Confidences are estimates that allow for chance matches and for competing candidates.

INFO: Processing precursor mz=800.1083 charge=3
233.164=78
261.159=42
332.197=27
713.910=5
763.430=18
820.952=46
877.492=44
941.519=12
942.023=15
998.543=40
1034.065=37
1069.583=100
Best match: FIAANQIDVLATLPTRDEAIAR (0.90)
Modified residues: none
Calculated mass: 2397.3016 Da
Error: +0.6 ppm
Backbone bonds with an ion: 8 of 21
Termini: one end was not made by the enzyme
Annotation: y20^2 = 1069.583; a2 = 233.164; y15^2 = 820.952; y16^2 = 877.492; b2 = 261.159; y18^2 = 998.543; y19^2 = 1034.065; b3 = 332.197; y14^2 = 763.430; y17^2 isotope = 942.023; y17^2 = 941.519; y13^2 = 713.910

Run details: Sample species: Pseudomonas putida KT2440. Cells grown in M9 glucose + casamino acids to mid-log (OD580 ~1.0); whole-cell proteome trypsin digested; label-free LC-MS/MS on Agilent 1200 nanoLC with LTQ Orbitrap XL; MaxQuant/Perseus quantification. Sample conditions: strain: PaW85 (KT2440 isogenic); material: whole cells; genotype: wild type; medium: M9 glucose + casamino acids; time: mid-log phase. Protease: trypsin. Acquisition instrument: LTQ Orbitrap XL.